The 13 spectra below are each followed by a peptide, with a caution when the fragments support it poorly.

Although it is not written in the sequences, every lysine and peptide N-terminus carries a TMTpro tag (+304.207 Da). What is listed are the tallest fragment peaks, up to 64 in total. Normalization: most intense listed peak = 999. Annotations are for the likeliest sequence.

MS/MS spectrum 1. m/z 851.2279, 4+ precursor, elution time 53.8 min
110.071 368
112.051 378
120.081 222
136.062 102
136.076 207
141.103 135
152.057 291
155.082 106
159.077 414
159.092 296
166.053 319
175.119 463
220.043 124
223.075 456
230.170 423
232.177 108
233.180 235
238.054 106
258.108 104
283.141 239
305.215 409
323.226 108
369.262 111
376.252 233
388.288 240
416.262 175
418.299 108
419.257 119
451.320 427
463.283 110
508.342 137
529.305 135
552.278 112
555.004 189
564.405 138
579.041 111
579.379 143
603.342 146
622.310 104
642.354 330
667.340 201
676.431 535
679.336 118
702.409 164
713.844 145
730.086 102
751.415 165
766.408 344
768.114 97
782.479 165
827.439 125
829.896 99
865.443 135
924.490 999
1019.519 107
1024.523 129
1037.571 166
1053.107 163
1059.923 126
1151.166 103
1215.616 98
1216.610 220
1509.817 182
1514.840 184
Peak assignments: 924.490 y9, 175.119 y1, 305.215 cleaved tag, 642.354 y6, 283.141 internal-PGQ, 416.262 y4, 1037.571 y10, 751.415 b14^3, 702.409 b13^3, 1053.107 b13^2, 827.439 y8, 369.262 b1^2
Proposed sequence: KVQQELSRPGMLEM[+15.9949]LLPGQPEAVAR
Chance of being right: 85%
Calculated mass: 3400.8820 Da
Share of listed intensity explained: 26%
From protein: Glutathione synthetase (GSS, P48637)
Residues whose order the peaks leave open: V2-E13, G18-Q19, P20-E21, A22-A24

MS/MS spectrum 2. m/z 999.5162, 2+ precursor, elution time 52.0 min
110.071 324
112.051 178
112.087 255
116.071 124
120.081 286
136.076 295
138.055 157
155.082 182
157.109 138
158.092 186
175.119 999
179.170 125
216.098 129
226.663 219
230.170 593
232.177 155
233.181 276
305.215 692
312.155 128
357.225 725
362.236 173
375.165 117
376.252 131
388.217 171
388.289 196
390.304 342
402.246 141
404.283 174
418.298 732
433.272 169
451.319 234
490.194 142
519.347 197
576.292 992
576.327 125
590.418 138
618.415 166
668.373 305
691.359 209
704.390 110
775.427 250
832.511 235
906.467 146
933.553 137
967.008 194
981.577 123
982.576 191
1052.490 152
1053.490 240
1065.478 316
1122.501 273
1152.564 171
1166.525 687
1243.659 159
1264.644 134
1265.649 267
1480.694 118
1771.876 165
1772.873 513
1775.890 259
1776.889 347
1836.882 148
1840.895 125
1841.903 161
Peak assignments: 175.119 y1, 576.292 y5, 418.298 b1, 305.215 cleaved tag, 1166.525 y11, 390.304 a1, 1065.478 y10, 136.076 imm Y, 112.087 imm R-NH3, 832.511 b5, 519.347 b2, 158.092 y1-NH3, 618.415 b3, 490.194 internal-PGYGD, 590.418 a3, 157.109 y1-H2O, 933.553 b6, 375.165 internal-PGYG
Proposed sequence: LTVVDTPGYGDAINCR
Chance of being right: 90%
Calculated mass: 1997.0213 Da
Share of listed intensity explained: 41%
From protein: Septin-2 (SEPTIN2, Q15019)
Residues whose order the peaks leave open: V4-D5, P7-D11, A12-C15

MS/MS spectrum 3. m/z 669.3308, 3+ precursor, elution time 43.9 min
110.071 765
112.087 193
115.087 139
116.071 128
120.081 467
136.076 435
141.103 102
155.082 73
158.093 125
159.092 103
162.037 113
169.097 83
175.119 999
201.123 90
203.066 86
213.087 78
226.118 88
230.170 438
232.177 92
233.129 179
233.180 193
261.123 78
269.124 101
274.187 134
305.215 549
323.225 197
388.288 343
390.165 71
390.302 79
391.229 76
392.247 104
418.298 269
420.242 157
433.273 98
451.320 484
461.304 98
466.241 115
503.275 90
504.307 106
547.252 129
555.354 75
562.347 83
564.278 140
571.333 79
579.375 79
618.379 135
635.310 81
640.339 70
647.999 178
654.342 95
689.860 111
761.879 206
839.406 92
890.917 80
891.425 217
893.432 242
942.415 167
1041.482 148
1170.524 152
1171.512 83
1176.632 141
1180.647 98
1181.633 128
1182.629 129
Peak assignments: 175.119 y1, 305.215 cleaved tag, 120.081 imm F, 136.076 imm Y, 761.879 b11-NH3^2, 112.087 imm R-NH3, 647.999 precursor-CH4SO^3, 942.415 y8, 420.242 b1, 1170.524 y10, 1041.482 y9, 564.278 y4, 547.252 y4-NH3, 158.093 y1-NH3, 392.247 a1, 839.406 y7, 503.275 b2-CH4SO, 635.310 y5, 390.165 internal-PYE
Proposed sequence: DM[+15.9949]IREVCGFAPYER
Chance of being right: 99%
Calculated mass: 2004.9722 Da
Share of listed intensity explained: 40%
From protein: Large ribosomal subunit protein eL36 (RPL36, Q9Y3U8)
Residues whose order the peaks leave open: M2-R4, G8-F9, P11-E13

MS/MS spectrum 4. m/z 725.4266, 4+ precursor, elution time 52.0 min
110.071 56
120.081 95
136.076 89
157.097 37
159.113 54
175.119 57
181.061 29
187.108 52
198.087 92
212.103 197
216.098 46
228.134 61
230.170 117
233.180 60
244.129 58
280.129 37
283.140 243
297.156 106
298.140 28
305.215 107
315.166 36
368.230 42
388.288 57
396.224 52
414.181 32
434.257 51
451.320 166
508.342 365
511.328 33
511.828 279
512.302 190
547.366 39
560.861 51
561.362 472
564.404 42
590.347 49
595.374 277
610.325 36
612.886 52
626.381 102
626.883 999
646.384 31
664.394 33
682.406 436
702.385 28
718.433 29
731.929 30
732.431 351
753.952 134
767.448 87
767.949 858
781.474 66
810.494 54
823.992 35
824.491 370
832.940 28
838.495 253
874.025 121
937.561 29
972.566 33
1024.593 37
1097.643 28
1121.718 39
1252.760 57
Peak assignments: 626.883 b6^2, 767.949 b9^2, 561.362 b5^2, 682.406 y4, 824.491 b10^2, 508.342 y2, 732.431 b8^2, 511.828 b4^2, 595.374 y3, 838.495 y6, 283.140 internal-PNA, 212.103 internal-PN, 451.320 y1, 874.025 b11^2, 305.215 cleaved tag, 297.156 internal-VQS-H2O, 198.087 internal-QS-H2O, 781.474 y5, 228.134 internal-VQ, 244.129 internal-SVG, 1252.760 b6, 159.113 internal-SV-CO, 187.108 internal-SV, 396.224 internal-PNAI, 434.257 b1, 590.347 b3, 216.098 internal-QS, 1121.718 b5, 1024.593 y8, 157.097 internal-GV, 315.166 internal-VQS, 972.566 b13-H2O^2, 664.394 y4-H2O, 414.181 internal-MPNA, 937.561 y7
Proposed sequence: EGVKVMPNAIVQSVGVSSGK
Chance of being right: 99%
Calculated mass: 2897.6830 Da
Share of listed intensity explained: 79%
From protein: Apoptosis-inducing factor 1, mitochondrial (AIFM1, O95831)
Residues whose order the peaks leave open: G2-V3, P7-N8

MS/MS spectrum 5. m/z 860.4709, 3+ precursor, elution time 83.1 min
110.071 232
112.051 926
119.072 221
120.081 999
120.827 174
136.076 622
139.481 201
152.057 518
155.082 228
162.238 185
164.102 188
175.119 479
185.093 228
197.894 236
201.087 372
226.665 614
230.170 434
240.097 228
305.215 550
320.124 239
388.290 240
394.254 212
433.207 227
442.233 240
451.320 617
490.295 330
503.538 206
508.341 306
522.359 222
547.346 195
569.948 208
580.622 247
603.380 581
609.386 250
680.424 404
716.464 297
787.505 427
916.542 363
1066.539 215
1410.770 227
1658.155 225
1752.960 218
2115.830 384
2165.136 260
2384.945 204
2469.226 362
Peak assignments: 120.081 imm F, 451.320 y1, 603.380 b3, 305.215 cleaved tag, 787.505 b5, 680.424 y4, 916.542 b6, 490.295 b2, 716.464 b4, 609.386 y3, 442.233 internal-LAEQ, 320.124 internal-GFD, 433.207 internal-LGFD, 522.359 y2
Proposed sequence: GQLLAEQLGFDFFEASAK
Chance of being right: 99%
Calculated mass: 2578.3928 Da
Share of listed intensity explained: 37%
From protein: Ras-related protein Rab-3B (RAB3B, P20337)
Residues whose order the peaks leave open: G1-Q2, Q7-E14

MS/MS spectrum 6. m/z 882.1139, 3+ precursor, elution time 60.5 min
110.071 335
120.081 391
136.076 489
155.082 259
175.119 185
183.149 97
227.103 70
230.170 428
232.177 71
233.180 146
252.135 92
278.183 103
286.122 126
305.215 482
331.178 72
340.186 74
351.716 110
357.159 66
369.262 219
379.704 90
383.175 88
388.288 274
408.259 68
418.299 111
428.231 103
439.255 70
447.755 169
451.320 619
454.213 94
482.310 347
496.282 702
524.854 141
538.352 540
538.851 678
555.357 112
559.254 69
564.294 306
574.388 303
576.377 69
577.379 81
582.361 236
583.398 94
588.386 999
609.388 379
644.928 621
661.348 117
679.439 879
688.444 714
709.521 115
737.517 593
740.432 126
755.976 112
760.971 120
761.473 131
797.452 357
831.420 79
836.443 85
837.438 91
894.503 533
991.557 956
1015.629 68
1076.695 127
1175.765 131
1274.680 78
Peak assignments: 451.320 y1, 305.215 cleaved tag, 120.081 imm F, 564.294 b3, 582.361 y2, 661.348 b4, 837.438 b6-H2O
Proposed sequence: DSGPPPSTVSEAEFEDIMK
Chance of being right: 60%

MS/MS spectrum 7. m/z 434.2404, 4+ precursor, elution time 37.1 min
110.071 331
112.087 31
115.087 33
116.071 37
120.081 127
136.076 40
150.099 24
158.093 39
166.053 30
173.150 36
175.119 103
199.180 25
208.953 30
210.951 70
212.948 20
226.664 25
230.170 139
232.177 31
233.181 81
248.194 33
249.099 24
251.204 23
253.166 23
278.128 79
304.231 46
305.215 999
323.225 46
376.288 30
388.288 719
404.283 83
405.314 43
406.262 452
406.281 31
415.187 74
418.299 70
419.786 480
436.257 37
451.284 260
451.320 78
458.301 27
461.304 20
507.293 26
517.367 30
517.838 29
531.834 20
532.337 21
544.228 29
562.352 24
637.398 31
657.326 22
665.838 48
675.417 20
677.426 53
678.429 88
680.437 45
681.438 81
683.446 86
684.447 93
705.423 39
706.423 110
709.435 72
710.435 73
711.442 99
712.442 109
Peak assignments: 305.215 cleaved tag, 110.071 imm H, 120.081 imm F, 175.119 y1, 404.283 b1, 278.128 y2, 415.187 y3, 665.838 y10^2, 158.093 y1-NH3, 112.087 imm R-NH3, 517.367 b2, 376.288 a1, 544.228 y4, 458.301 b5^2, 657.326 y10-NH3^2, 532.337 b6^2 13C, 531.834 b6^2
Proposed sequence: VIIREFQEHCR
Chance of being right: 99%
Calculated mass: 1732.9367 Da
Share of listed intensity explained: 34%
From protein: Chromatin assembly factor 1 subunit A (CHAF1A, Q13111)
Residues whose order the peaks leave open: I3-E5

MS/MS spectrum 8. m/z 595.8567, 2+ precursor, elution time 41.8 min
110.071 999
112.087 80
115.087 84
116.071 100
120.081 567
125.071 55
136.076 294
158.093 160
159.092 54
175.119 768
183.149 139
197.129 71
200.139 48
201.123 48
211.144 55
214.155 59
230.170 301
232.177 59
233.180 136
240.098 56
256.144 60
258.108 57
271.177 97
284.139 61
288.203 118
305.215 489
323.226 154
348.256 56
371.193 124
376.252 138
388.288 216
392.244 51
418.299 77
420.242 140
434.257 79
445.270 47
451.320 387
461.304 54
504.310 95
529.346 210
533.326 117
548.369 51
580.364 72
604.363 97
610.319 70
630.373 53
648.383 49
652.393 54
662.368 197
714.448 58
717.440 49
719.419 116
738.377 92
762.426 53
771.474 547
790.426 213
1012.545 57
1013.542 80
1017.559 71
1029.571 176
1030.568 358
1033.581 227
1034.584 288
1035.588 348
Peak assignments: 175.119 y1, 771.474 y6, 305.215 cleaved tag, 790.426 b4, 529.346 y4, 662.368 b3, 158.093 y1-NH3, 420.242 b1, 371.193 internal-IEQ, 288.203 y2, 533.326 b2, 271.177 y2-NH3, 112.087 imm R-NH3, 392.244 a1
Proposed sequence: DIEQIIR
Chance of being right: 98%
Calculated mass: 1189.6991 Da
Share of listed intensity explained: 32%
From protein: NF-kappa-B-repressing factor (NKRF, O15226)
Residues whose order the peaks leave open: none

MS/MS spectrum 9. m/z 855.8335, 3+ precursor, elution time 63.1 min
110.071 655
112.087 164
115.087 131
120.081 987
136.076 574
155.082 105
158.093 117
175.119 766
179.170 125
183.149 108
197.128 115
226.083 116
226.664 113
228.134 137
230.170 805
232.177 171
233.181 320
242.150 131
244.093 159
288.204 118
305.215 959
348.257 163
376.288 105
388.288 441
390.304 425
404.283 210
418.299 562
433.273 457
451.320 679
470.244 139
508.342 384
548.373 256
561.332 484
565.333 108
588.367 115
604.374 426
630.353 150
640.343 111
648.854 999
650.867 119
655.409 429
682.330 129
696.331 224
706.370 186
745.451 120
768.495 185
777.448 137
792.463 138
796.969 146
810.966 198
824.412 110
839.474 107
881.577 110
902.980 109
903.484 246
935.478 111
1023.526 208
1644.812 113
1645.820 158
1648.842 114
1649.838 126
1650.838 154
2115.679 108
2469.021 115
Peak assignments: 120.081 imm F, 305.215 cleaved tag, 451.320 y1, 418.299 b1, 655.409 y3, 390.304 a1, 508.342 y2, 768.495 y4, 777.448 b9^2, 588.367 b3-CH4SO, 881.577 y5, 565.333 b2
Proposed sequence: IM[+15.9949]SPAKATEMLIFGK
Chance of being right: 99%
Calculated mass: 2564.4892 Da
Share of listed intensity explained: 30%
From protein: Enoyl-CoA delta isomerase 2 (ECI2, O75521)
Residues whose order the peaks leave open: S3-E9

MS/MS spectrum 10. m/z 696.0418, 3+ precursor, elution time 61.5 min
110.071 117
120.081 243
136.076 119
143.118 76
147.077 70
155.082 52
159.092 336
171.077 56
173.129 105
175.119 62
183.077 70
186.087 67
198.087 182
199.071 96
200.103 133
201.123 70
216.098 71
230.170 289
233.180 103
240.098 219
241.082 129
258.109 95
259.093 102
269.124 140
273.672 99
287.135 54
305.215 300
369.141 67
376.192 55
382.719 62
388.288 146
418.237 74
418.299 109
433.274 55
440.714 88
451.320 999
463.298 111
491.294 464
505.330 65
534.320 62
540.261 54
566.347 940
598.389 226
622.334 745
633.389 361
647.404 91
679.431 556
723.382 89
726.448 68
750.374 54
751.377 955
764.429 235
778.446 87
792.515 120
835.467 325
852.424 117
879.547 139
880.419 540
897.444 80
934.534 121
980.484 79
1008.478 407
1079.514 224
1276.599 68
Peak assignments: 451.320 y1, 751.377 b3, 566.347 y2, 622.334 b2, 679.431 y3, 880.419 b4, 491.294 b1, 1008.478 b5, 159.092 imm W, 305.215 cleaved tag, 1079.514 b6, 240.098 internal-EQ-H2O, 198.087 internal-QS-H2O, 269.124 internal-AQS-H2O, 879.547 y5, 200.103 internal-QA, 241.082 internal-EE-H2O, 792.515 y4, 852.424 a4, 463.298 a1, 173.129 internal-SL-CO, 259.093 internal-EE, 258.109 internal-EQ, 723.382 a3, 980.484 a5, 216.098 internal-QS, 201.123 internal-SL, 1276.599 b8-H2O, 287.135 internal-AQS
Proposed sequence: WMEEQAQSLIDK
Chance of being right: 99%
Calculated mass: 2085.1062 Da
Share of listed intensity explained: 68%
From protein: U1 small nuclear ribonucleoprotein C (SNRPC, P09234)
Residues whose order the peaks leave open: none

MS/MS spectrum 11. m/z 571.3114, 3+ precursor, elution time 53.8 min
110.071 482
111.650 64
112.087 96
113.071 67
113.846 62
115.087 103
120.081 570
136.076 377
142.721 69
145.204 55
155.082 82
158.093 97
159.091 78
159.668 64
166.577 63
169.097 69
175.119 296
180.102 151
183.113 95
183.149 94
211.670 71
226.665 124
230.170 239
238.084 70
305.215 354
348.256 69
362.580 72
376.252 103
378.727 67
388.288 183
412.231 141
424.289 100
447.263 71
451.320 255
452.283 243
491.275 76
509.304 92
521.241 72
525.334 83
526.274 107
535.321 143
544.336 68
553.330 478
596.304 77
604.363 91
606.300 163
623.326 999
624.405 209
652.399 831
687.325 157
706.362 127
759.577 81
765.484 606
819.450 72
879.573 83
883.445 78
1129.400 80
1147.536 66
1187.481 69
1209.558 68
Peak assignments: 623.326 y6-CH4SO, 652.399 b3, 765.484 b4, 120.081 imm F, 553.330 b2, 305.215 cleaved tag, 175.119 y1, 452.283 b1, 624.405 a3, 687.325 y6, 535.321 b2-H2O, 412.231 y4-CH4SO, 526.274 y5-CH4SO, 424.289 a1, 158.093 y1-NH3, 112.087 imm R-NH3, 525.334 a2, 883.445 y8-CH4SO
Proposed sequence: FTVLLM[+15.9949]PNGPM[+15.9949]R
Chance of being right: 99%
Calculated mass: 1710.9122 Da
Share of listed intensity explained: 55%
From protein: Proliferation-associated protein 2G4 (PA2G4, Q9UQ80)
Residues whose order the peaks leave open: L5-M6, P7-M11

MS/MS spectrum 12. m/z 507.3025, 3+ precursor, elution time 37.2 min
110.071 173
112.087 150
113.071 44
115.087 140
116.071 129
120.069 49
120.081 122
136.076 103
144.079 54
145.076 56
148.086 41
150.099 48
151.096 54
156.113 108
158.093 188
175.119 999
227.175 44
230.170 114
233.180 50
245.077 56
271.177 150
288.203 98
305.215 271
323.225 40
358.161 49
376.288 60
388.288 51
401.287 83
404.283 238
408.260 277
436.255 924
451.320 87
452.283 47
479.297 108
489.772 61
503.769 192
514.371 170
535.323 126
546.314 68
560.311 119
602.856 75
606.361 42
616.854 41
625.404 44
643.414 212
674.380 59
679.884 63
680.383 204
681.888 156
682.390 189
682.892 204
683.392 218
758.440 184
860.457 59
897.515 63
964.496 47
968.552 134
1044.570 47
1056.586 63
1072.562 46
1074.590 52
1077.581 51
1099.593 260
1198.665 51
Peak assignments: 175.119 y1, 305.215 cleaved tag, 1099.593 y9-NH3, 404.283 b1, 643.414 y5, 503.769 b6^2, 158.093 y1-NH3, 758.440 y6, 514.371 y4, 271.177 y2-NH3, 112.087 imm R-NH3, 968.552 y8-NH3, 535.323 b2, 560.311 b7^2, 288.203 y2, 401.287 y3, 897.515 y7-NH3, 376.288 a1, 860.457 b5-NH3, 245.077 internal-DE, 358.161 internal-DEL, 227.175 internal-LI, 625.404 y5-H2O, 606.361 b3, 616.854 b8^2
Proposed sequence: VMARDELILR
Chance of being right: 99%
Calculated mass: 1518.8877 Da
Share of listed intensity explained: 47%
From protein: Pre-mRNA-splicing regulator WTAP (WTAP, Q15007)
Residues whose order the peaks leave open: none

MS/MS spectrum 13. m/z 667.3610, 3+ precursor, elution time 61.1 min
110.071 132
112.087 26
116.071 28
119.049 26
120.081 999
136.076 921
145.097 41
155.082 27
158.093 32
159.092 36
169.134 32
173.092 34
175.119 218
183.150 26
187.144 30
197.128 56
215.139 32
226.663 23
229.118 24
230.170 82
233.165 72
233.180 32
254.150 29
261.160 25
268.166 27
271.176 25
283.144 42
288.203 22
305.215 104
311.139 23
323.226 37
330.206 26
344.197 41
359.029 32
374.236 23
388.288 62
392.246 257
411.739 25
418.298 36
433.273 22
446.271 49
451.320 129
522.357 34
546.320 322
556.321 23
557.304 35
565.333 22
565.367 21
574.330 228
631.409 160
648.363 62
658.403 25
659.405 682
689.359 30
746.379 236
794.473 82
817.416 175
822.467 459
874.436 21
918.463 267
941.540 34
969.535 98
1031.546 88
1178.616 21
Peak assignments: 120.081 imm F, 136.076 imm Y, 659.405 b4, 822.467 b5, 546.320 b3, 918.463 y9, 392.246 b1, 746.379 y7, 574.330 y5, 175.119 y1, 817.416 y8, 631.409 a4, 305.215 cleaved tag, 969.535 b6, 1031.546 y10, 794.473 a5, 233.165 internal-FL-CO, 197.128 internal-LT-H2O, 446.271 y4, 283.144 internal-YF-CO, 145.097 internal-TA-CO, 557.304 y5-NH3, 173.092 internal-TA, 941.540 a6, 215.139 internal-LT, 158.093 y1-NH3, 187.144 internal-LT-CO, 689.359 y6, 155.082 internal-PG, 268.166 internal-PGL, 112.087 imm R-NH3, 261.160 internal-FL, 271.176 y2-NH3, 311.139 internal-YF, 556.321 y5-H2O, 288.203 y2, 1178.616 y11
Proposed sequence: SPGLYFLTAGDQGTLR
Chance of being right: 99%
Calculated mass: 1999.0699 Da
Share of listed intensity explained: 85%
From protein: Transducin beta-like protein 3 (TBL3, Q12788)
Residues whose order the peaks leave open: P2-G3, G13-T14

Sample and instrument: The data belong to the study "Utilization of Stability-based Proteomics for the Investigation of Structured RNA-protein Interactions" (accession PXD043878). Sample from Homo sapiens. Sample details: strain: LNCaP; material: nuclear lysate. Digest: trypsin. Fragment spectra were generated by HCD and measured on Orbitrap Exploris 480.